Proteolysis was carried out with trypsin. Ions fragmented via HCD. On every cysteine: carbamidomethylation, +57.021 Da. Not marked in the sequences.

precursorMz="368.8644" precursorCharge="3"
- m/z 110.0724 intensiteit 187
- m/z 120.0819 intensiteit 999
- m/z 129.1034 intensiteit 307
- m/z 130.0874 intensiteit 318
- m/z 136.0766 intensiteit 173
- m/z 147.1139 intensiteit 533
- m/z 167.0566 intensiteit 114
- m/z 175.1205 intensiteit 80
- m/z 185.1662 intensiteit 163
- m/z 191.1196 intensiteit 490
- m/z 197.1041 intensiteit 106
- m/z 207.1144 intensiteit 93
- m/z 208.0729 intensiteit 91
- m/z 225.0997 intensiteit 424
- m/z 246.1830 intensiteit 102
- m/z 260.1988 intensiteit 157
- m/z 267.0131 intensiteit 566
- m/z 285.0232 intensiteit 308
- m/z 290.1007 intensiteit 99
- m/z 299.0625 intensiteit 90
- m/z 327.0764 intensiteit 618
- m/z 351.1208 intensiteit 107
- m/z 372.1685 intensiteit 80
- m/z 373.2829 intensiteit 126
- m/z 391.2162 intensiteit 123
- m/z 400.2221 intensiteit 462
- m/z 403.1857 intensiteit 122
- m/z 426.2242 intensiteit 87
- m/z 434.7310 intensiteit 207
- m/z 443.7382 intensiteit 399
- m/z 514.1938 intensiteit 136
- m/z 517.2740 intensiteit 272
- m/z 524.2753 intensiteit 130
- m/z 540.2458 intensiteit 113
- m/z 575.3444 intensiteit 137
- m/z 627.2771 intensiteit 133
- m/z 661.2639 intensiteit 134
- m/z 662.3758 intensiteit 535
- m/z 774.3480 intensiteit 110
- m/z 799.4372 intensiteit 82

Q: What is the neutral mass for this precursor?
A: M = (m/z − 1.00728) × 3 = 1103.571 Da.

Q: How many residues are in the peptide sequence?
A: Its length is 10 residues.

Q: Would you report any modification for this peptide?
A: No, none.

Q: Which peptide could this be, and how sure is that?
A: AFSHSSDLIK
Confidence: 0.99

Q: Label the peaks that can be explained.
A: imm(H) at 110.0724, imm(F) at 120.0819, y1-H2O at 129.1034, y1-NH3 at 130.0874, y1 at 147.1139, a2 at 191.1196, int. SH-CO at 197.1041, int. SH at 225.0997, y2 at 260.1988, int. SSD at 290.1007, int. FSH at 372.1685, y3 at 373.2829, y7-H2O^2 at 391.2162, y7^2 at 400.2221, int. SSDL at 403.1857, y8-H2O^2 at 434.7310, y8^2 at 443.7382, y9^2 at 517.2740, y5 at 575.3444, y6 at 662.3758, y7 at 799.4372